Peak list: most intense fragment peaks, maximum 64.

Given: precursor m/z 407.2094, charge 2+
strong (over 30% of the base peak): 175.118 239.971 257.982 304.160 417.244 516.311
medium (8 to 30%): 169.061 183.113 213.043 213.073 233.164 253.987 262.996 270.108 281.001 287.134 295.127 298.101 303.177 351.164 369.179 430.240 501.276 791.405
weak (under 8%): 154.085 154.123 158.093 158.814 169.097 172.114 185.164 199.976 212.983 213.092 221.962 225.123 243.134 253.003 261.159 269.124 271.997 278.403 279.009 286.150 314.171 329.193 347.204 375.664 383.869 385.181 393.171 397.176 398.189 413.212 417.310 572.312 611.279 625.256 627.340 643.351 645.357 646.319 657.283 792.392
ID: (pyro)-QGEVIER - 0.99
PTMs: cyclisation to pyroglutamate on the N-terminus
Formula: C34H56N10O13
Monoisotopic mass: 812.4028 Da
Intensity explained: 46%
Cleavages seen: 5 of 6
Species: Chlamydomonas reinhardtii
Neutral mass: 812.404 Da
Stretches of unproven order: Q1-G2
Interpreted peaks:
y3 417.244
y1 175.118
y2 304.160
y4 516.311
b3 298.101
b2 169.061
y2-NH3 287.134
a4 369.179
a3 270.108
y1-NH3 158.093
int IE-H2O 225.123
y5-H2O 627.340
int IE 243.134
b4 397.176
y2-H2O 286.150
y5 645.357
y5-H2O^2 314.171

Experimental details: Taxonomy: Chlamydomonas reinhardtii. Cell lysis, protein N-termini and lysines butyrylated with light (wild type) or heavy 13C4 (mutant) NHS-butyrate, 1:1 mixing, ArgC-like trypsin digestion, SCX N-terminal peptide enrichment, methionine oxidation; nanoLC C18, Q Exactive HF DDA top-8. The sample: material: cells; extract: N-terminal peptides enriched by strong cation exchange; mix: wild type (light label) and metacaspase mutant (heavy label). Digestion was done with trypsin. For these measurements the instrument was Q Exactive HF and fragmentation was done by HCD.